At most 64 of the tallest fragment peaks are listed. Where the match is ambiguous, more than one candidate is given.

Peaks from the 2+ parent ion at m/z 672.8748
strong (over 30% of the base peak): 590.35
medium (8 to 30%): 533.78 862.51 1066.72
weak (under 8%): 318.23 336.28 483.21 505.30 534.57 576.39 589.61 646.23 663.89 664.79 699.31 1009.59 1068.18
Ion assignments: 336.28 y3, 483.21 y4, 646.23 y5, 699.31 b5, 862.51 b6, 1009.59 b7, 1066.72 b8, 318.23 y3-H2O, 663.89 precursor-H2O 2+
Best candidate: (tmt)-GTPTLYFGIF [0.90]
PTMs: a TMT 6/10/11-plex tag on the N-terminus | Theoretical neutral mass: 1343.7328 Da | Protein match: E3 ubiquitin-protein ligase HERC2 (PAPYR_6903, A0ABQ8UH86) | Protein's organism: Paratrimastix pyriformis | Neutral mass: 1343.735 Da | Order not shown by the fragments: G1-L5, I9-F10

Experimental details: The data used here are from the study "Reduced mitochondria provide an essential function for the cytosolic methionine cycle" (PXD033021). Biological source: Paratrimastix pyriformis. Experimental condition: material: cells; tmt channels: differential centrifugation subcellular fractions (LOPIT). Digest: trypsin. Measured on Orbitrap Fusion (CID). Fragment tolerance: 0.5 m/z.